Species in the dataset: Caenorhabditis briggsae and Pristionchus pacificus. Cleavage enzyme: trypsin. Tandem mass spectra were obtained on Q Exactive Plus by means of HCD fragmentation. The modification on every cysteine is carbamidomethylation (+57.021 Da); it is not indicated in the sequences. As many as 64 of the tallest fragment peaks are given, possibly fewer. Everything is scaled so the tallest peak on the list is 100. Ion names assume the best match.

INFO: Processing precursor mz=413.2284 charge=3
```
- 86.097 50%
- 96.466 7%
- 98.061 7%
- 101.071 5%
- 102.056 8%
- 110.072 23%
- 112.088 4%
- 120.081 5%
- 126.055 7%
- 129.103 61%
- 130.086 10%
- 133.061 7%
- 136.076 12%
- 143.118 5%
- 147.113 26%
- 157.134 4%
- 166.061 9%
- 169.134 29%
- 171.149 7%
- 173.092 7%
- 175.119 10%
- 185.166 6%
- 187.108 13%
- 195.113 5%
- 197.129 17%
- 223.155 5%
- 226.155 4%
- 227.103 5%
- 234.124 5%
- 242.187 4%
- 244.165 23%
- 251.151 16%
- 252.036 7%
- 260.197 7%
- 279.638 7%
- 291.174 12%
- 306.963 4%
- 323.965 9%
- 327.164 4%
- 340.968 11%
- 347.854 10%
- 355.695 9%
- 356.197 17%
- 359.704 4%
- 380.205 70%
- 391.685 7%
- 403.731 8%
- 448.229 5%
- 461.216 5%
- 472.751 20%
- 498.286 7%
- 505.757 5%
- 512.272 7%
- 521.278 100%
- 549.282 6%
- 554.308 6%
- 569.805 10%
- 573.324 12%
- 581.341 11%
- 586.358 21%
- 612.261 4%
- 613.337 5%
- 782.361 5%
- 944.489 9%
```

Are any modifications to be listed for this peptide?
None.

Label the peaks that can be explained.
y(1) +K: 147.113
y(2) +L: 260.197
y(5) +PSH: 581.341
y(5)²⁺: 291.174
y(6)²⁺ +H: 359.704
y(8) +PE: 944.489
y(8)²⁺: 472.751
y(9)²⁺ +P: 521.278
y(9)³⁺: 347.854
y(10)²⁺ +P: 569.805
y(10)³⁺: 380.205
b(2) +VP: 197.129
y(1)-H2O: 129.103
y(1)-NH3: 130.086
y(2)-H2O: 242.187
y(9)-H2O²⁺: 512.272
a(2): 169.134
internal-PP: 195.113
internal-HL-CO: 223.155
internal-PE: 227.103
internal-HL: 251.151
internal-PPEH: 461.216
L/I immonium: 86.097
E immonium: 102.056
H immonium: 110.072

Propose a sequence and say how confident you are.
1. VPPPEHPSHLK (prob. 0.99)